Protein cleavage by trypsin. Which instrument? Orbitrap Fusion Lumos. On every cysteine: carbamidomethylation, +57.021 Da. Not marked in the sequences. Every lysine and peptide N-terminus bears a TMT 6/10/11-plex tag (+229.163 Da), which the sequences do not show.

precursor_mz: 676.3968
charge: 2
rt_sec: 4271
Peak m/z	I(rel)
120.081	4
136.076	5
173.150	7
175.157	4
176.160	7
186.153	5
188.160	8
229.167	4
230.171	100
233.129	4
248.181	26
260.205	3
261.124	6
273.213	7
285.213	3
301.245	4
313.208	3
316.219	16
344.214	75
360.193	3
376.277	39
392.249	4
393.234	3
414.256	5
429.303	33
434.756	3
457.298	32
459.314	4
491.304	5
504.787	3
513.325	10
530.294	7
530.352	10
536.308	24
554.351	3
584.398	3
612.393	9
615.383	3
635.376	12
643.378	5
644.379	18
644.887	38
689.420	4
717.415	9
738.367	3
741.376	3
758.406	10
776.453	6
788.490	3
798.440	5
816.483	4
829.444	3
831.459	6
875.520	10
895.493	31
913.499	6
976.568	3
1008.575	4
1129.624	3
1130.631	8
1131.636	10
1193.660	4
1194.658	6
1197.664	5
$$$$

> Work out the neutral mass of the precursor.
(m/z − 1.00728) × 2 = 1350.779 Da.

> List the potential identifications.
NLPYVCK
ID confidence: near certain, 99%
Other candidates: none

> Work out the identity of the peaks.
whole tag: 230.171
b1: 344.214
y1: 376.277
a2: 429.303
b2: 457.298
y5: 895.493
y2: 536.308
a1: 316.219
y3: 635.376
b4: 717.415
int. PY: 261.124
y4: 798.440
imm. Y: 136.076
a4: 689.420
b5: 816.483
int. PY-CO: 233.129
y6: 1008.575
int. PYV: 360.193
a5: 788.490
b3: 554.351

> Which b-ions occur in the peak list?
b1, b2, b3, b4 and b5.

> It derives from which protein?
Neurocan core protein (Ncan, P55066), residues 1155 to 1161.

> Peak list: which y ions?
y1, y2, y3, y4, y5 and y6.

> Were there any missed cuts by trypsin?
None were missed.